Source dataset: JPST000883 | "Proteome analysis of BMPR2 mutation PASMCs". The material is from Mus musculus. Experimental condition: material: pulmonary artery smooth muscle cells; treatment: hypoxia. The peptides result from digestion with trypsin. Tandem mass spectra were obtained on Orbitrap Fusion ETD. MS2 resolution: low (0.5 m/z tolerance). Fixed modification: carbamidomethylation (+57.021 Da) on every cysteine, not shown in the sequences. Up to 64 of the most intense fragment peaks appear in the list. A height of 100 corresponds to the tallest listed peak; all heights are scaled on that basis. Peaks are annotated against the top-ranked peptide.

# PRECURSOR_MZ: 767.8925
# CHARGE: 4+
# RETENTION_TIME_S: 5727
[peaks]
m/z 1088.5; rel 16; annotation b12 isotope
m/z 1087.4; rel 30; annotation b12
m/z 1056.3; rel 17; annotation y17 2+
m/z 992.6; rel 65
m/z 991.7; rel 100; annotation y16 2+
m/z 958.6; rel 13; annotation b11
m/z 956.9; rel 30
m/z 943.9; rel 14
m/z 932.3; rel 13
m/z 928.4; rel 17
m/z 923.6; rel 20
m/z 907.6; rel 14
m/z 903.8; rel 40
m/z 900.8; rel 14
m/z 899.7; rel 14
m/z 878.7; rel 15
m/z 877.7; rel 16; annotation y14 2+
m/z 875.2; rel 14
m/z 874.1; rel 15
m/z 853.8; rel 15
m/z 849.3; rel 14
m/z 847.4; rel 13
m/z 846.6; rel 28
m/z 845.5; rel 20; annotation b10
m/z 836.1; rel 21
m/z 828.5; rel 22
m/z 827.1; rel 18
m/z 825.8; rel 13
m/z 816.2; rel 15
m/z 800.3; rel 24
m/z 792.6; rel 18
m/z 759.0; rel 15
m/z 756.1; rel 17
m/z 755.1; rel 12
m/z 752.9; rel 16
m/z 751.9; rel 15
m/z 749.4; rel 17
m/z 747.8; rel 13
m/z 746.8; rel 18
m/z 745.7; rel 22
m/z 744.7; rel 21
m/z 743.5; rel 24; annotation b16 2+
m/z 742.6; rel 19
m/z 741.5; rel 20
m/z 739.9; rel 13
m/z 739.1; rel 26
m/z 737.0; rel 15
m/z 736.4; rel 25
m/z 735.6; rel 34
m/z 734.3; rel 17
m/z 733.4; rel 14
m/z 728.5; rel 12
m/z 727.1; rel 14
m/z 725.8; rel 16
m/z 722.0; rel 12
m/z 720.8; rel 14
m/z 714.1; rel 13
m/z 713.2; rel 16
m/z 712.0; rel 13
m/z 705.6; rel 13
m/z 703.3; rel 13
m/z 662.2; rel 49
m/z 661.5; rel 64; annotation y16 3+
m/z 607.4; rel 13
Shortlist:
1) APALGGSFSGLEPMGLLWAMEPERPLWR (confidence 90%)
Modifications: none
Formula: C141H214N36O37S2
Taxon: Mus musculus
Precursor neutral mass: 3067.541 Da
Stretches of unproven order: A1-G10, P13-M14, G15-L16, L17-R28